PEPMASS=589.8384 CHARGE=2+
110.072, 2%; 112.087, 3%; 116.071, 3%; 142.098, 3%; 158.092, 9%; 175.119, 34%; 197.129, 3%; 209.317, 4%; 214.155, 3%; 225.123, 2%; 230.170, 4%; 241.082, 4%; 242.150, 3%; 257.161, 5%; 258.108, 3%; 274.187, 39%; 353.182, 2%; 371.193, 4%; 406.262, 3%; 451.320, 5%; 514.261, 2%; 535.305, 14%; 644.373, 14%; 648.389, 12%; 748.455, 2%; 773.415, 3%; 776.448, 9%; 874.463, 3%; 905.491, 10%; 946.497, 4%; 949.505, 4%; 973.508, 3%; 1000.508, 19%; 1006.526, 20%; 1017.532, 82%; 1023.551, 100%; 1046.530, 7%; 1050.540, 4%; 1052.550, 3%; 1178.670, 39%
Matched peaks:
y1 +R	175.12
y2 +V	274.19
y5 +LQE	644.37
y6 +E	773.42
b1 +(tmtpro)-T	406.26
b2 +E	535.31
b3 +L	648.39
b4 +Q	776.45
b5 +E	905.49
y1-17	158.09
y2-17	257.16
y4-17	514.26
a4	748.46
parent	1178.67
ELQ-18 internal	353.18
ELQ internal	371.19
R-17 immonium	112.09
Match: (tmtpro)-TELQEVR - near certain
Modifications: a TMTpro tag on the N-terminus; Monoisotopic mass: 1177.6627 Da; Share of listed intensity explained: 41%; Cleavages seen: 6 of 6; Source protein: Optic atrophy 3 protein (OPA3, Q9H6K4); Protein's organism: Homo sapiens; Precursor neutral mass: 1177.662 Da

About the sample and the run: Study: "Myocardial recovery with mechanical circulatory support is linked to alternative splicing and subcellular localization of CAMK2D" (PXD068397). Sample organism: Homo sapiens. Digestion was done with trypsin. Data were collected on Q Exactive HF-X. These are deconvoluted peaks, so an ion of higher charge, the precursor included, can appear at its 1+ m/z.